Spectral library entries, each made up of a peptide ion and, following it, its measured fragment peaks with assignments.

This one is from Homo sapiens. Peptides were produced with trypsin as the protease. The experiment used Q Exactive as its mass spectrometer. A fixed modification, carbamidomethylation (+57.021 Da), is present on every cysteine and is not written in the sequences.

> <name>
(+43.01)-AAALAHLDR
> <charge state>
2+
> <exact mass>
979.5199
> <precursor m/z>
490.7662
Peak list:
120.081 = 1
136.076 = 2
143.081 = 2 (int. AA)
159.091 = 1
160.042 = 2
162.038 = 1
175.119 = 7 (y1)
177.102 = 24
186.087 = 11 (b2)
203.081 = 4
209.103 = 2 (int. AH)
210.025 = 2
215.139 = 1
220.108 = 6
229.130 = 1 (a3)
251.151 = 1 (int. HL)
253.048 = 2
256.164 = 1 (int. AAL)
257.124 = 15 (b3)
263.139 = 2
270.648 = 6 (y4^2)
277.048 = 4
290.145 = 2 (y2)
295.058 = 4
306.166 = 6 (y5^2)
321.106 = 1
322.187 = 4 (int. LAH)
362.708 = 4 (y6^2)
370.207 = 4 (b4)
398.227 = 8 (y7^2)
403.229 = 13 (y3)
413.102 = 9
430.129 = 3
433.747 = 5 (y8^2)
540.288 = 45 (y4)
611.325 = 100 (y5)
724.409 = 66 (y6)
795.449 = 56 (y7)
END
Est. probability: 85%

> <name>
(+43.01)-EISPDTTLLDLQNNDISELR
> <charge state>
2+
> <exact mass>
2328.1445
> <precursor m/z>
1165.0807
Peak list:
173.055 = 1 (b1)
286.140 = 2 (b2)
288.202 = 2 (y2)
296.123 = 1 (int. PDT-18)
314.134 = 3 (int. PDT)
373.171 = 1 (b3)
379.161 = 2
397.170 = 3
500.271 = 1
504.277 = 6 (y4)
510.256 = 3
528.267 = 2 (int. PDTTL)
551.354 = 2
579.279 = 2
597.287 = 2
615.296 = 2
617.360 = 9 (y5)
641.350 = 2 (int. PDTTLL)
710.371 = 2
732.387 = 2 (y6)
738.367 = 2
751.324 = 6
756.373 = 6
769.336 = 3 (b7-18)
846.434 = 6 (y7)
960.475 = 25 (y8)
1070.513 = 10 (y9-18)
1088.531 = 28 (y9)
1201.611 = 52 (y10)
1299.620 = 10 (y11-17)
1316.641 = 100 (y11)
1429.726 = 82 (y12)
1542.814 = 30 (y13)
1643.861 = 12 (y14)
1956.977 = 39 (y17)
END
Est. probability: 85%